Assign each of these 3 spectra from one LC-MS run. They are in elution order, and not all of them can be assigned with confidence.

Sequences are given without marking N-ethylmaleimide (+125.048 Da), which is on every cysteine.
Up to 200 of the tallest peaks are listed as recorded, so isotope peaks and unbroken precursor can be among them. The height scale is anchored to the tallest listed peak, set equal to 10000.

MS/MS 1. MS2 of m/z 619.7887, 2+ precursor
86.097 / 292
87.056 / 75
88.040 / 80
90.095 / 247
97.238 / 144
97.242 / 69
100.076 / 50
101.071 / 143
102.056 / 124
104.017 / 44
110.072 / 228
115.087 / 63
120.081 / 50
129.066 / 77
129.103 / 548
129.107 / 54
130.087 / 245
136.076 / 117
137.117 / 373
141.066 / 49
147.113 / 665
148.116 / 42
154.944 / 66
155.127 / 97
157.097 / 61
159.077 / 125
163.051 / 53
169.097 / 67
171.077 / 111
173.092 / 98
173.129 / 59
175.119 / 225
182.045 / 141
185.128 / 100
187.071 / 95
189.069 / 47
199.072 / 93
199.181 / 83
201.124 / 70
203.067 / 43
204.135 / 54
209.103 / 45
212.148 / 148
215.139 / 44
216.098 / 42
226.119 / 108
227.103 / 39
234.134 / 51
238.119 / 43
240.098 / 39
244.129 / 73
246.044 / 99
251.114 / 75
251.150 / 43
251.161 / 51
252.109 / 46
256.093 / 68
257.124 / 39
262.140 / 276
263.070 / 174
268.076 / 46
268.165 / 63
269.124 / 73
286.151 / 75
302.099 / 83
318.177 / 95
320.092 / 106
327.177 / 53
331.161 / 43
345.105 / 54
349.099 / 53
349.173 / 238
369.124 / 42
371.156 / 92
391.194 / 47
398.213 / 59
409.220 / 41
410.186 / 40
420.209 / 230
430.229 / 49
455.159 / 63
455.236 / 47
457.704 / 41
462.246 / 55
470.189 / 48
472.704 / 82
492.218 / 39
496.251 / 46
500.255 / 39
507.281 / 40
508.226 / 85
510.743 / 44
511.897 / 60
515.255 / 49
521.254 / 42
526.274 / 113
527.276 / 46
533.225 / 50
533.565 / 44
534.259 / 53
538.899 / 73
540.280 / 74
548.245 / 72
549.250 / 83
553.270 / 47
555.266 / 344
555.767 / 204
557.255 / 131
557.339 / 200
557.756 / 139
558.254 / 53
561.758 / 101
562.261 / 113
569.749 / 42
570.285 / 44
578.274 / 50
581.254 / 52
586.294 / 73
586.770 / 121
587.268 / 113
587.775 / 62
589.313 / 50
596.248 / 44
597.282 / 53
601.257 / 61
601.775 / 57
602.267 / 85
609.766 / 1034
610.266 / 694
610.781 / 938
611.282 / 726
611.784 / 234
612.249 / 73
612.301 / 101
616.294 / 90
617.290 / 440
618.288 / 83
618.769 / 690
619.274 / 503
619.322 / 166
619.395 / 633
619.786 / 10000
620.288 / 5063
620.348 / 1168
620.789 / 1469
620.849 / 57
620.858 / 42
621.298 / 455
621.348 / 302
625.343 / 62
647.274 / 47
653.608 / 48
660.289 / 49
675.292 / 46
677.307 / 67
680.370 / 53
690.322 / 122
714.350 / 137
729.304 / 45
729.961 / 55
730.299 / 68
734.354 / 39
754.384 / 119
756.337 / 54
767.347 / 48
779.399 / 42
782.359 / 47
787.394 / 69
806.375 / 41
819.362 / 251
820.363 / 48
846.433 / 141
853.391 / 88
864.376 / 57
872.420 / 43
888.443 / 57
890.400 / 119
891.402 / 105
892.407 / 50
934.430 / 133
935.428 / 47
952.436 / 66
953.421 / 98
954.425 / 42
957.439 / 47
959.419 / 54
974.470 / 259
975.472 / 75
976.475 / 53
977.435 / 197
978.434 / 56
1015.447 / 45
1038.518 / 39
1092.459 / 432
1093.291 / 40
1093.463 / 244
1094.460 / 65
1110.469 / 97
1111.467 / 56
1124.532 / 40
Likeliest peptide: ERFEQQ[Deamidated]ASDK
Reliability: 98%
Elemental formula: C51H79N15O21
Mass error: +4.3 ppm
Backbone bonds with an ion: 8 of 9
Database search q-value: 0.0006
Observed mass: 1237.563 Da
Peak annotations: imm(D) 88.04, imm(Q) 101.07, a1 102.06, imm(F) 120.08, y1-H2O 129.10, y1-NH3 130.09, y1 147.11, y1 M+1 148.12, y2-H2O 244.13, y2 262.14, b2-NH3 269.12, b2 286.15, y3-H2O 331.16, y3 349.17, b6²⁺ 410.19, y4 420.21, y5 549.25, y9²⁺ 555.27, y9²⁺ M+1 555.77, b4 562.26, precursor-H2O²⁺ 610.78, precursor-H2O²⁺ M+1 611.28, precursor-H2O²⁺ M+2 611.78, precursor²⁺ 619.79, precursor²⁺ M+1 620.29, precursor²⁺ M+2 620.79, y6-NH3 660.29, y6 677.31, b5 690.32, b6 819.36, b6 M+1 820.36, b7 890.40, b7 M+1 891.40, b7 M+2 892.41, y8 953.42, y8 M+1 954.43, b8-H2O 959.42, b8 977.44, b8 M+1 978.43, b9 1092.46, b9 M+1 1093.46, b9 M+2 1094.46

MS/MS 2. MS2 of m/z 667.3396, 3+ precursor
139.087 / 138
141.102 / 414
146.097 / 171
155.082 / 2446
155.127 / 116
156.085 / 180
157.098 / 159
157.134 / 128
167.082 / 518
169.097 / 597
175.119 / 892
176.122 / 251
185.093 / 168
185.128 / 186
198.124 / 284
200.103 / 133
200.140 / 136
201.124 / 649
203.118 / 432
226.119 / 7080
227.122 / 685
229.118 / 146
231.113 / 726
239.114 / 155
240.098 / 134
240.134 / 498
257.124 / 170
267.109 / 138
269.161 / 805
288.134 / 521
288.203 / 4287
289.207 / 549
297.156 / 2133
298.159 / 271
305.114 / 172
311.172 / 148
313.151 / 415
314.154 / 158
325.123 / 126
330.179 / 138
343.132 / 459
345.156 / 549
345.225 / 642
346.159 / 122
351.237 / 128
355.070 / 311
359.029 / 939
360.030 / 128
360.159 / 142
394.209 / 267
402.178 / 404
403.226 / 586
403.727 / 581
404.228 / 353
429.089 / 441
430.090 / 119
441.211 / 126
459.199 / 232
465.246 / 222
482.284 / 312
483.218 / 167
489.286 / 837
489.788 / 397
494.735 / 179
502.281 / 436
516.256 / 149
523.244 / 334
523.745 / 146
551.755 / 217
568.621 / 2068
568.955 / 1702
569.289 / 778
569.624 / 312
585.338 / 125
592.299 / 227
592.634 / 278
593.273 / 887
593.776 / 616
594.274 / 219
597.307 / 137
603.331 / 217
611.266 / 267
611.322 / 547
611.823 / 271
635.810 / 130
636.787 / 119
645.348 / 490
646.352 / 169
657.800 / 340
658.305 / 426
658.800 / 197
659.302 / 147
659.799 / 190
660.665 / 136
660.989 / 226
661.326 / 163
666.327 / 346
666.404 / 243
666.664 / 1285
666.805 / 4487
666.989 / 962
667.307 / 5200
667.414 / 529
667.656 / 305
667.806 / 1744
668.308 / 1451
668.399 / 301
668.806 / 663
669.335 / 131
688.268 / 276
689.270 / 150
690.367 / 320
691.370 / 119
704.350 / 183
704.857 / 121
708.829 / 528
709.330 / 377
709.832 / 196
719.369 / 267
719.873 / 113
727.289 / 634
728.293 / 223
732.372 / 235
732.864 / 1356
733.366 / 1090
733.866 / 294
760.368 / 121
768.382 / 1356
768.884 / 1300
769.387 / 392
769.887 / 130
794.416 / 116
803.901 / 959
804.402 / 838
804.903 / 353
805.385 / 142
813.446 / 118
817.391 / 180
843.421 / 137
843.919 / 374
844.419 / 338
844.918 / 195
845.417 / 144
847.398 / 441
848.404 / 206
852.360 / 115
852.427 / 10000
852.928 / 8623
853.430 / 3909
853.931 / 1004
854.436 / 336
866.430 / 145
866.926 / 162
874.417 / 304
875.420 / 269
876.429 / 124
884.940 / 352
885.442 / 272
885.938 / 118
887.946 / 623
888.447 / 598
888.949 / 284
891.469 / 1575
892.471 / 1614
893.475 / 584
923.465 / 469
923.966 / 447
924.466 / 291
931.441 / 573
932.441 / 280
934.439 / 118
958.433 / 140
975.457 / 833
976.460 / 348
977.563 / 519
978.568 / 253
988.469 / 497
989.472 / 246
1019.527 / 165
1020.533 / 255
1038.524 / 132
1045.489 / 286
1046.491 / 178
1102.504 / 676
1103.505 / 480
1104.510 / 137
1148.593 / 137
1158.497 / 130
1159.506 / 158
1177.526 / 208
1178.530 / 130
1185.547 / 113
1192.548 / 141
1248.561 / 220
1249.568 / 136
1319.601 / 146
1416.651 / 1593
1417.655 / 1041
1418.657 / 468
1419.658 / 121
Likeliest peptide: [Delta:H(2)C(2)]-AGAAPAAGADEDAPHRLDIR
Reliability: 90%
Mass error: +4.9 ppm
Backbone bonds with an ion: 12 of 19
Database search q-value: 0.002
Observed mass: 1998.997 Da
Peak annotations: internal AP-CO 141.10, b2 155.08, b2 M+1 156.09, internal AP 169.10, y1 175.12, y1 M+1 176.12, a3 198.12, internal GAA 200.10, internal LD-CO 201.12, b3 226.12, b3 M+1 227.12, internal LD 229.12, internal AAP 240.13, a4 269.16, y2 288.20, y2 M+1 289.21, b4 297.16, b4 M+1 298.16, internal AAPA 311.17, b5 394.21, y3 403.23, b6 465.25, internal PAAGAD 483.22, y8²⁺ 489.29, y8²⁺ M+1 489.79, y17³⁺ 592.30, y17³⁺ M+1 592.63, y10²⁺ 611.32, y10²⁺ M+1 611.82, y12²⁺ 704.35, y12²⁺ M+1 704.86, y13²⁺ 732.86, y13²⁺ M+1 733.37, y13²⁺ M+2 733.87, y14²⁺ 768.38, y14²⁺ M+1 768.88, y14²⁺ M+2 769.39, y14²⁺ M+3 769.89, y15²⁺ 803.90, y15²⁺ M+1 804.40, y15²⁺ M+2 804.90, y16-H2O²⁺ 843.42, y16-NH3²⁺ 843.92, y16-NH3²⁺ M+1 844.42, y16-NH3²⁺ M+2 844.92, y16-NH3²⁺ M+3 845.42, y16²⁺ 852.43, y16²⁺ M+1 852.93, y16²⁺ M+2 853.43, y16²⁺ M+3 853.93, y17²⁺ 887.95, y17²⁺ M+1 888.45, y17²⁺ M+2 888.95, y18²⁺ 923.47, y18²⁺ M+1 923.97, y18²⁺ M+2 924.47, y8 977.56, y8 M+1 978.57

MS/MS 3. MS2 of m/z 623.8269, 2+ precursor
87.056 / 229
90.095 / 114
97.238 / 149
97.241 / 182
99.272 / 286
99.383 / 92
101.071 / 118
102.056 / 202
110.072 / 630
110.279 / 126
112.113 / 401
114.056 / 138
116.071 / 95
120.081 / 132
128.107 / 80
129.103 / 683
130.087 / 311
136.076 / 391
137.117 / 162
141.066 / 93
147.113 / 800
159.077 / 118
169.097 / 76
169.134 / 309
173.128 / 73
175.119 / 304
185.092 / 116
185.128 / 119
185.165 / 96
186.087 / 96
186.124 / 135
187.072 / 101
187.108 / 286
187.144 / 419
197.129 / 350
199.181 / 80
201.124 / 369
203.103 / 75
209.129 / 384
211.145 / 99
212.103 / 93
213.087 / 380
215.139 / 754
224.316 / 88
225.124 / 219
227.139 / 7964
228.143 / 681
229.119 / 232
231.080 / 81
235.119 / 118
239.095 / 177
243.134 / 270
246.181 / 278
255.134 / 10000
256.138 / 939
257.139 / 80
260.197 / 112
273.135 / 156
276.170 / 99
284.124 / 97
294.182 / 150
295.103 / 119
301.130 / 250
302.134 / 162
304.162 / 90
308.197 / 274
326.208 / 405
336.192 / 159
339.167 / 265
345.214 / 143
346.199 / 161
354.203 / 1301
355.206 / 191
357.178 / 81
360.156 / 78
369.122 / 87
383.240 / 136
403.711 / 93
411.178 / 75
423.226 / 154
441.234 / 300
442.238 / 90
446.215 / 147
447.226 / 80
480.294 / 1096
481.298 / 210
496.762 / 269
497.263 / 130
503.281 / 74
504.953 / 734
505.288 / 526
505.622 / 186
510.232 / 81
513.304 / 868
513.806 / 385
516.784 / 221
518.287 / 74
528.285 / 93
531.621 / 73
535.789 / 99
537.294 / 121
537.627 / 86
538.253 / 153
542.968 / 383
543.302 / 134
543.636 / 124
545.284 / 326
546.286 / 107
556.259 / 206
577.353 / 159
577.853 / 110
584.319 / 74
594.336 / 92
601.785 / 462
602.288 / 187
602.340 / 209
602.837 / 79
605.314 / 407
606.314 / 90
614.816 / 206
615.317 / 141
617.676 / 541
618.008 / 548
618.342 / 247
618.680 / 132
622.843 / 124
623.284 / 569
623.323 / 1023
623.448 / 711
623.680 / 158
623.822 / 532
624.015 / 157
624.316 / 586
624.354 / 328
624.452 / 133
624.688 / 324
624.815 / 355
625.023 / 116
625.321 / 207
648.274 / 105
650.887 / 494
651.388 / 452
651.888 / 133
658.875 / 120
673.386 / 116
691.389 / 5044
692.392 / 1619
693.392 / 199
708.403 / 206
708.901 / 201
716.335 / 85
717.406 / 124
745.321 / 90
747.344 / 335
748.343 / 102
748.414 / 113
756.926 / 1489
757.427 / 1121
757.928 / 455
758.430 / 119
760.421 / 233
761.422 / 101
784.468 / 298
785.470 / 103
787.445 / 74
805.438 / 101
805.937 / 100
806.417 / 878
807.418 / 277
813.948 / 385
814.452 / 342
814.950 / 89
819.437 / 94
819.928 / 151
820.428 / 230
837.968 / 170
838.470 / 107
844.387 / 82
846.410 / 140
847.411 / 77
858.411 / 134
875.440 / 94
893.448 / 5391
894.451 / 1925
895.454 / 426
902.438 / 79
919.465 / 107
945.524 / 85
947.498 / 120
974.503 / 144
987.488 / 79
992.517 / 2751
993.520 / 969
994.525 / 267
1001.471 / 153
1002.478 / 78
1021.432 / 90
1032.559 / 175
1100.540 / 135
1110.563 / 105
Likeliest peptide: [Delta:H(2)C(2)]-DLVSDPNPHVK
Reliability: 50%
Observed mass: 1245.639 Da
Peak annotations: imm(N) 87.06, imm(H) 110.07, a1 114.06, y1-H2O 129.10, y1-NH3 130.09, y1 147.11, internal VS-H2O 169.10, internal DP-CO 185.09, internal VS 187.11, internal PN 212.10, internal DP 213.09, a2 227.14, a2 M+1 228.14, internal PH 235.12, y2 246.18, b2 255.13, b2 M+1 256.14, b2 M+2 257.14, internal VSD-H2O 284.12, internal VSD 302.13, a3 326.21, b3-H2O 336.19, y6²⁺ 346.20, b3 354.20, b3 M+1 355.21, y3 383.24, y7²⁺ 403.71, b4-H2O 423.23, b4 441.23, b4 M+1 442.24, internal PNPH 446.22, y8²⁺ 447.23, y4 480.29, y4 M+1 481.30, y9²⁺ 496.76, y9²⁺ M+1 497.26, b5-H2O 538.25, internal PNPHV 545.28, internal PNPHV M+1 546.29, b5 556.26, y5 594.34, precursor-H2O²⁺ 614.82, precursor-H2O²⁺ M+1 615.32, precursor²⁺ 623.82, y6 691.39, y6 M+1 692.39, y6 M+2 693.39, y7 806.42, y7 M+1 807.42, y8-H2O 875.44, y8 893.45, y8 M+1 894.45, y8 M+2 895.45, y9-H2O 974.50, y9 992.52, y9 M+1 993.52, y9 M+2 994.53, b9 1001.47, b9 M+1 1002.48, b10 1100.54

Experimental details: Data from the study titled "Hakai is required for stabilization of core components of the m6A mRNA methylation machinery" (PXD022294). Taxon: Drosophila melanogaster. The sample: strain: S2R+; material: cells; silac mix: Hakai knockdown (heavy) vs lacZ control knockdown (light), forward. The proteins underwent trypsin digestion. Fragmentation was carried out by HCD, with Q Exactive Plus as the instrument.